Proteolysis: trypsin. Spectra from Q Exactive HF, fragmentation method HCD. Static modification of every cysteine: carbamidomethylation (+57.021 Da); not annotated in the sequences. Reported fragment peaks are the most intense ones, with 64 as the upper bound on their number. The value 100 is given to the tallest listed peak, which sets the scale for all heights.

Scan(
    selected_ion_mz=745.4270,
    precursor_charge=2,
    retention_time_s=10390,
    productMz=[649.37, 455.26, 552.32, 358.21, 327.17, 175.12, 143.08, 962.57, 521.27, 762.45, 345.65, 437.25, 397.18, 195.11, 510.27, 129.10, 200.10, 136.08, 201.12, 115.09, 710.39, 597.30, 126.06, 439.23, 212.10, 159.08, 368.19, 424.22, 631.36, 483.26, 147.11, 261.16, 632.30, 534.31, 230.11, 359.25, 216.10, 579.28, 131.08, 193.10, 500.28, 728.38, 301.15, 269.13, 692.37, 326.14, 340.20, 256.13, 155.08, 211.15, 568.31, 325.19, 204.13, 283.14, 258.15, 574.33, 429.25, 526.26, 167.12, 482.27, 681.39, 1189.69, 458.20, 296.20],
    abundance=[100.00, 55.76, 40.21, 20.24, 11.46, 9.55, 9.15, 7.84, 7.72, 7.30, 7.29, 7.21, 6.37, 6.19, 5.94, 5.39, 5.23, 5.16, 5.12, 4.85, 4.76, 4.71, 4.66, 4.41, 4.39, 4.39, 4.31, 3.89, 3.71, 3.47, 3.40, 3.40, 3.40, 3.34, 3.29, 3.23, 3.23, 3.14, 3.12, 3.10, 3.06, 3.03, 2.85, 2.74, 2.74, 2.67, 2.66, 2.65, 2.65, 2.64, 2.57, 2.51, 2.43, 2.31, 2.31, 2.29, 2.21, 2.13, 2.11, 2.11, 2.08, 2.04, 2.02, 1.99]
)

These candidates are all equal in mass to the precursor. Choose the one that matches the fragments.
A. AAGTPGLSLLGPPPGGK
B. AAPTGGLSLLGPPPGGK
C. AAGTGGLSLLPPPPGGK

(C)
Ion types: b and y; matched: 11 for A, 8 for B and 13 for C.

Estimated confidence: confident
Peak identities:
147.11 → y1
204.13 → y2
261.16 → y3
358.21 → y4
455.26 → y5
552.32 → y6
649.37 → y7
762.45 → y8
962.57 → y10
1189.69 → y13
143.08 → b2
200.10 → b3
301.15 → b4
129.10 → y1-H2O
340.20 → y4-H2O
283.14 → b4-H2O
397.18 → b6-H2O
510.27 → b7-H2O
597.30 → b8-H2O
710.39 → b9-H2O
115.09 → a2
131.08 → int GT-CO
155.08 → int PG
159.08 → int GT
167.12 → int PP-CO
195.11 → int PP
201.12 → int LS
211.15 → int LP
212.10 → int PGG
216.10 → int GTG
230.11 → int AGT